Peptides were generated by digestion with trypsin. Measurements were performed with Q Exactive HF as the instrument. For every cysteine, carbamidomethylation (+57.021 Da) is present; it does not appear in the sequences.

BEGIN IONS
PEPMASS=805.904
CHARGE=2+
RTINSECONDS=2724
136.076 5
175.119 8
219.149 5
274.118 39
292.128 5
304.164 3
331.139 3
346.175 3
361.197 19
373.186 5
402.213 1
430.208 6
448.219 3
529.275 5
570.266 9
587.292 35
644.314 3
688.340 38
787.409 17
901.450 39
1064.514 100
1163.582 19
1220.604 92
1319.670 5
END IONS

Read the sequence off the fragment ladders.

The precursor is at m/z 805.904, its charge is 2+, and its neutral mass is 1609.793 Da.

y ions in order from the C-terminus, measured from water plus a proton (19.018):
y1 175.119: +156.101 = R
y2 361.197: +186.078 = W
y4 587.292: +226.095 = a gap that could be E + P
y5 688.340: +101.048 = T
y6 787.409: +99.069 = V
y7 901.450: +114.041 = N
y8 1064.514: +163.064 = Y
y9 1163.582: +99.068 = V
y10 1220.604: +57.022 = G
y11 1319.670: +99.066 = V
From the last y ion up to MH+: 291.13 = a gap that could be Q + Y

b ions in order from the N-terminus, measured from a proton (1.007):
b? 292.128: +291.121 = a gap that could be Q + Y
b? 448.219: +156.091 = a gap that could be R, or G + V

Partial sequence: <291.121>VGVYNVT<226.095>WR.

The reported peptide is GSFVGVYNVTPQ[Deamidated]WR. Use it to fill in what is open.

GSF accounts for the 291.121 gap (calc. 291.122).
PQ[Deamidated] accounts for the 226.095 gap (calc. 226.095).
Peptide mass: 1609.789 Da (calculated).

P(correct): 0.98
Peak annotations:
imm(Y)	136.076
y(1)	175.119
b(3)-H2O	274.118
b(3)	292.128
internal-FVG	304.164
y(2)	361.197
b(4)-H2O	373.186
b(5)-H2O	430.208
b(5)	448.219
b(6)-H2O	529.275
y(4)-NH3	570.266
y(4)	587.292
y(5)	688.340
y(6)	787.409
y(7)	901.450
y(8)	1064.514
y(9)	1163.582
y(10)	1220.604
y(11)	1319.670